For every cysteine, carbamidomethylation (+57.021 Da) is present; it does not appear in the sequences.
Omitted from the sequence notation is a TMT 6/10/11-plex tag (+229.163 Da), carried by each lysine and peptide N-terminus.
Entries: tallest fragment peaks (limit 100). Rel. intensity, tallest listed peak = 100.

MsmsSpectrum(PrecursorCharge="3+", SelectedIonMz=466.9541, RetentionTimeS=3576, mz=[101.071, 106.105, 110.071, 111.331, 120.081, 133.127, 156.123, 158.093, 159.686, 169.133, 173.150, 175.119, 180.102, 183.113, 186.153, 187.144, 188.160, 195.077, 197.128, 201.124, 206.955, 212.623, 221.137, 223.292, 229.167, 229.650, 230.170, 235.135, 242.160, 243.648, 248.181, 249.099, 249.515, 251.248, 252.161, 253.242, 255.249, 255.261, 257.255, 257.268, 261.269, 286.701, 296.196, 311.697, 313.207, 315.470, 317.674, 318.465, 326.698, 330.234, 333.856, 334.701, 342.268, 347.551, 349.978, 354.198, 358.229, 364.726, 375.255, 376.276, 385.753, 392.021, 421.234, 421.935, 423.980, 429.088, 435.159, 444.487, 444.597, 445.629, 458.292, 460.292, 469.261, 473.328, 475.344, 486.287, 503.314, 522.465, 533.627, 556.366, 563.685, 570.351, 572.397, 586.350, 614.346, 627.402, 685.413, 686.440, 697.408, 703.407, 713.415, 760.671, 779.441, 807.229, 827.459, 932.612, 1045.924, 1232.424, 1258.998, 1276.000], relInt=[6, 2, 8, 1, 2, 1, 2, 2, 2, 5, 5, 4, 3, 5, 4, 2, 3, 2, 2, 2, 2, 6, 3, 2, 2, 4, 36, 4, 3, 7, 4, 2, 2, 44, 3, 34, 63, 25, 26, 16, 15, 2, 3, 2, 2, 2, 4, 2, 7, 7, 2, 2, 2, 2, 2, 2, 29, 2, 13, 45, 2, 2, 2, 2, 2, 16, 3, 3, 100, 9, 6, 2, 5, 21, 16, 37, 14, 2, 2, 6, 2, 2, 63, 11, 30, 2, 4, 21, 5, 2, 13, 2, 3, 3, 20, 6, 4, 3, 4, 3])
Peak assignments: 376.276 is y1, 475.344 is y2, 572.397 is y3, 286.701 is y3++, 686.440 is y4, 358.229 is b1, 486.287 is b2, 614.346 is b3, 713.415 is b4, 827.459 is b5, 469.261 is b2-NH3, 330.234 is a1, 458.292 is a2, 586.350 is a3, 101.071 is immonium Q, 230.170 is tag ion
Top hit: QQQVNPVK
Match probability: 99%
Other possibilities: none found
Elemental formula: C56[13C]8H109N15[15N]2O17
Calculated mass: 1397.8396 Da
Bonds covered: 7 of 7
Measured neutral mass: 1397.840 Da
Residues whose order the peaks leave open: none

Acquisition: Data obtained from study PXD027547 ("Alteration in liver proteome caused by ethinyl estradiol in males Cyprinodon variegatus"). The sample originates from Cyprinodon variegatus. Sample details: run type: fraction series; material: liver; sex: male; TMT mix: 5 ethinyl estradiol 100 ng/L pools and 5 solvent control (DMSO) pools; time: 7 days exposure. Proteins were subjected to digestion with trypsin. Instrument used: LTQ Orbitrap Elite.